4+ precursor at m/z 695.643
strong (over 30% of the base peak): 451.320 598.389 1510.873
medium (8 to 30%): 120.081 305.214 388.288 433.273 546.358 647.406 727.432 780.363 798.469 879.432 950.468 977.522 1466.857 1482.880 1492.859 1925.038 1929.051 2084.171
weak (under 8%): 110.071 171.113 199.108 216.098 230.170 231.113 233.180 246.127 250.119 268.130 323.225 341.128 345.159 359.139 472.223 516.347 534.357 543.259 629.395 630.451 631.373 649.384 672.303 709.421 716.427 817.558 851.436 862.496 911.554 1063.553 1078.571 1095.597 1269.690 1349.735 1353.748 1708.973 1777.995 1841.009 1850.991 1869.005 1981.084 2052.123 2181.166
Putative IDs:
- (+304.21)-QLTSQDTK(+304.21)PTC(+57.02)LAEFK(+304.21) - 99%
Modified residues: a TMTpro tag on the N-terminus, a TMTpro tag on K8, carbamidomethylation on C11 and a TMTpro tag on K16
Formula: C104[13C]21H206N24[15N]6O37S
Calculated monoisotopic mass: 2778.5408 Da
Explained intensity: 70%
Bond coverage: 13 of 15
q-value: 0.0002
Protein: Protein-tyrosine kinase 2-beta (Ptk2b, P70600)
Residues: 288-303
Measured neutral mass: 2778.543 Da
Order not shown by the fragments: S4-Q5, P9-T10
Assigned peaks: 120.081 F immonium; 171.113 int(PT-CO); 199.108 int(PT); 216.098 int(SQ); 305.214 cleaved tag; 341.128 int(PTC(+57.02)-H2O); 345.159 int(C(+57.02)LA); 359.139 int(PTC(+57.02)); 433.273 b1; 451.320 y1; 472.223 int(PTC(+57.02)L); 516.347 int(TK(+304.21)-H2O); 534.357 int(TK(+304.21)); 543.259 int(PTC(+57.02)LA); 546.358 b2; 598.389 y2; 629.395 b3-H2O; 631.373 int(DTK(+304.21)-H2O); 647.406 b3; 649.384 int(DTK(+304.21)); 672.303 int(PTC(+57.02)LAE); 709.421 y3-H2O; 716.427 b4-H2O; 727.432 y3; 798.469 y4; 862.496 b5; 911.554 y5; 977.522 b6; 1078.571 b7; 1269.690 y8; 1482.880 a8; 1492.859 b8-H2O; 1510.873 b8; 1708.973 b10; 1841.009 a11; 1850.991 b11-H2O; 1869.005 b11

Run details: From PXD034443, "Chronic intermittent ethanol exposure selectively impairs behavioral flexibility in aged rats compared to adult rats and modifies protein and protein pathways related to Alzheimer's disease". Source species: Rattus norvegicus. Sample details: material: hippocampus; time: aged (70 weeks old at start); tmt mix: ethanol gavage and water gavage rats; fraction: 7. Proteolysis: trypsin. Analysis was carried out on Q Exactive HF.